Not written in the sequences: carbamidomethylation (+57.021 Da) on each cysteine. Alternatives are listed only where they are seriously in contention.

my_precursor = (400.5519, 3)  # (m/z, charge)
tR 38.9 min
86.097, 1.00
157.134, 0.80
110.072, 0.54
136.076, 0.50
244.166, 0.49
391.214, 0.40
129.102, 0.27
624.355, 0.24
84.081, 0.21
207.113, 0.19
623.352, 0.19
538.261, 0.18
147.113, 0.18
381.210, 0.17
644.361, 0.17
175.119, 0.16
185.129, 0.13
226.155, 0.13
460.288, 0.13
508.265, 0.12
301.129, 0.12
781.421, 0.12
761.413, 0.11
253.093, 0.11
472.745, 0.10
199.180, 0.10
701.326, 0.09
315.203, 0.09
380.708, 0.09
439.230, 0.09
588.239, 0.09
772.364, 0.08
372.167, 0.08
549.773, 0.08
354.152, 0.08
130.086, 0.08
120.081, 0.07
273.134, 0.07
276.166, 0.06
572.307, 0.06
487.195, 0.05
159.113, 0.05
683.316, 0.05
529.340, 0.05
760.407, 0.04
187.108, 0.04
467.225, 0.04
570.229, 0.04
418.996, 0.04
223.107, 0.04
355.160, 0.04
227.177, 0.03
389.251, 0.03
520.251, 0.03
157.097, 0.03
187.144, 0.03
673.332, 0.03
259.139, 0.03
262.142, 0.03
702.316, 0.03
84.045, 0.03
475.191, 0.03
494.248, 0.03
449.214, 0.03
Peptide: AIAYHDTIAPK (very strong)
PTMs: none
Chemical formula: C55H86N14O16
Share of listed intensity explained: 67%
Protein match: Glutamate--ammonia ligase (glnA, D8DW00)
Precursor neutral mass: 1198.634 Da
Order taken from the database: A1-I2
Annotation:
86.097, 1.00 (Imm-L/I)
157.134, 0.80 (a2)
110.072, 0.54 (Imm-H)
136.076, 0.50 (Imm-Y)
244.166, 0.49 (y2)
391.214, 0.40 (y7++)
129.102, 0.27 (y1-H2O)
624.355, 0.24 (?)
84.081, 0.21 (Imm-K-NH3)
207.113, 0.19 (?)
623.352, 0.19 (?)
538.261, 0.18 (?)
147.113, 0.18 (y1)
381.210, 0.17 (?)
644.361, 0.17 (y6)
175.119, 0.16 (?)
185.129, 0.13 (b2)
226.155, 0.13 (y2-H2O)
460.288, 0.13 (?)
508.265, 0.12 (y9++)
301.129, 0.12 (int. YH)
781.421, 0.12 (y7)
761.413, 0.11 (?)
253.093, 0.11 (int. HD)
472.745, 0.10 (y8++)
199.180, 0.10 (?)
701.326, 0.09 (?)
315.203, 0.09 (y3)
380.708, 0.09 (?)
439.230, 0.09 (?)
588.239, 0.09 (?)
772.364, 0.08 (b7)
372.167, 0.08 (int. AYH)
549.773, 0.08 (?)
354.152, 0.08 (?)
130.086, 0.08 (y1-NH3)
120.081, 0.07 (?)
273.134, 0.07 (int. YH-CO)
276.166, 0.06 (?)
572.307, 0.06 (?)
487.195, 0.05 (int. AYHD)
159.113, 0.05 (?)
683.316, 0.05 (?)
529.340, 0.05 (y5)
760.407, 0.04 (?)
187.108, 0.04 (?)
467.225, 0.04 (int. HDTI)
570.229, 0.04 (?)
418.996, 0.04 (?)
223.107, 0.04 (?)
355.160, 0.04 (?)
227.177, 0.03 (?)
389.251, 0.03 (?)
520.251, 0.03 (?)
157.097, 0.03 (?)
187.144, 0.03 (?)
673.332, 0.03 (?)
259.139, 0.03 (?)
262.142, 0.03 (?)
702.316, 0.03 (?)
84.045, 0.03 (?)
475.191, 0.03 (?)
494.248, 0.03 (?)
449.214, 0.03 (?)

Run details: The sample is from Segatella baroniae B14. Recorded for this sample: strain: B14; material: cells; medium: M2-B. The proteins had been digested by trypsin. Mass spectrometer Q Exactive HF, fragmentation HCD.